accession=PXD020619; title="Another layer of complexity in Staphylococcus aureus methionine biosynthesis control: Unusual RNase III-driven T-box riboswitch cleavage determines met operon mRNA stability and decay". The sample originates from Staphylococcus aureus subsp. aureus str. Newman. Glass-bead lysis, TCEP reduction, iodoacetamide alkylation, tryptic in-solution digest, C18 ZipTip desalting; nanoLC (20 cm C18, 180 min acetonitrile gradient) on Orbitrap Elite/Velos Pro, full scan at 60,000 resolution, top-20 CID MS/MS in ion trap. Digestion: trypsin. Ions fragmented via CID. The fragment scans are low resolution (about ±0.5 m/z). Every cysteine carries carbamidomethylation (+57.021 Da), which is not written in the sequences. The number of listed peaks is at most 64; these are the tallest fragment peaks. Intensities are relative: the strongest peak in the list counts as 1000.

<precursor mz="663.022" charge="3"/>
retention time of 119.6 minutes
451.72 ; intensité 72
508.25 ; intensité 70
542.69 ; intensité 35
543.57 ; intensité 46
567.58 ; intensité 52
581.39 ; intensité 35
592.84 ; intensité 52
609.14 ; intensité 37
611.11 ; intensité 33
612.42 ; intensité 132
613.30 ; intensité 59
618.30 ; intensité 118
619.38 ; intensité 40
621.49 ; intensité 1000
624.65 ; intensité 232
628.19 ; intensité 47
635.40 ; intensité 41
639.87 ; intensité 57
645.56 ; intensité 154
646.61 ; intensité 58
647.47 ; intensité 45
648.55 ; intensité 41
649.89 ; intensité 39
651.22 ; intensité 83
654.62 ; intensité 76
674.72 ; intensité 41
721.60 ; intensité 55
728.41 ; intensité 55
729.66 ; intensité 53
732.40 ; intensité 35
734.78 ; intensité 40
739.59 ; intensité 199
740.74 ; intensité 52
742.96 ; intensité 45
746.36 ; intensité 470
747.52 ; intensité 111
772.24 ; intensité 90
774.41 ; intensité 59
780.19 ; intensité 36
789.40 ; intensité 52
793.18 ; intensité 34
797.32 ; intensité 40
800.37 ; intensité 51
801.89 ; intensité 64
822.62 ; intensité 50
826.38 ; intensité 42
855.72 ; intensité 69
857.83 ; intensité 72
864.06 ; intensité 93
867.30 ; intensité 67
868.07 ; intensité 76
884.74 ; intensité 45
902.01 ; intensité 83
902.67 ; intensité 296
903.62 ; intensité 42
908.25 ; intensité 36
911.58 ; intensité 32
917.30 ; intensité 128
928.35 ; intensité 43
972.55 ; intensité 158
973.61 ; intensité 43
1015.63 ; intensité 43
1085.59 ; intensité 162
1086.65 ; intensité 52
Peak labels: 567.58 y5; 624.65 y6; 739.59 y7; 902.67 y8; 1015.63 y9; 621.49 y11²⁺; 864.06 y15²⁺; 746.36 b6; 972.55 b8; 1085.59 b9; 917.30 b16²⁺; 612.42 y11-H2O²⁺; 740.74 y7 iso1; 747.52 b6 iso1; 903.62 y8 iso1; 973.61 b8 iso1; 1086.65 b9 iso1
Match: LFEQEVPEIYDGTVIVK[Label:13C(6)15N(2)] (99%)
PTMs: a heavy SILAC label on K17 | Intensity explained: 56% | Backbone bonds with an ion: 8 of 16 | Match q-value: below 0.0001 | Protein's organism: Staphylococcus aureus | Measured neutral mass: 1986.044 Da